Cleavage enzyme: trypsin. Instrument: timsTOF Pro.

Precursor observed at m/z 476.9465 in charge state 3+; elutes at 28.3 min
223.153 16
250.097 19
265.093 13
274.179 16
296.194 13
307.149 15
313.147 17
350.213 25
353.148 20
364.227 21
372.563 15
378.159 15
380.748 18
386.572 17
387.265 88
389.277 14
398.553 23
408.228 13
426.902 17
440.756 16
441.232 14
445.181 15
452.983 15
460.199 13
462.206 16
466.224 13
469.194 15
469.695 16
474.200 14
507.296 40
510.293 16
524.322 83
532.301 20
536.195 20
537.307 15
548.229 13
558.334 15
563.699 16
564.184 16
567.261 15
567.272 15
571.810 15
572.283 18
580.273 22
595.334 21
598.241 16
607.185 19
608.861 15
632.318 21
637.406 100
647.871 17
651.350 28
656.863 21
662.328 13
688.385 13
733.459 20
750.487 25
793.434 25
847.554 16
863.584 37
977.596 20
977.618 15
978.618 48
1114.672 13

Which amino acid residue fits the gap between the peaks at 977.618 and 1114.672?
The interval measures 137.054 and matches histidine (H), residue mass 137.059.

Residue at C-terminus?
Arginine (R)

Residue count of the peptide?
Residues: 12.

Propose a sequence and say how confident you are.
VNTHNLLIHLVR (very high)

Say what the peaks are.
y2 274.179
y3 387.265
y4 524.322
y5 637.406
y6 750.487
y7 863.584
y8 977.618
y9 1114.672
y4-NH3 507.296
y6-NH3 733.459
y11-NH3(2+) 656.863
b6-NH3 662.328
internal HLV 350.213
internal LIH 364.227

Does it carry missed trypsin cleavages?
Missed sites: 0.

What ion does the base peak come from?
The m/z 637.406 peak is y5, meaning the last 5 residues (IHLVR), charge 1+.

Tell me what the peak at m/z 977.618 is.
The ion y8 accounts for m/z 977.618: the last 8 residues (NLLIHLVR), charge 1+.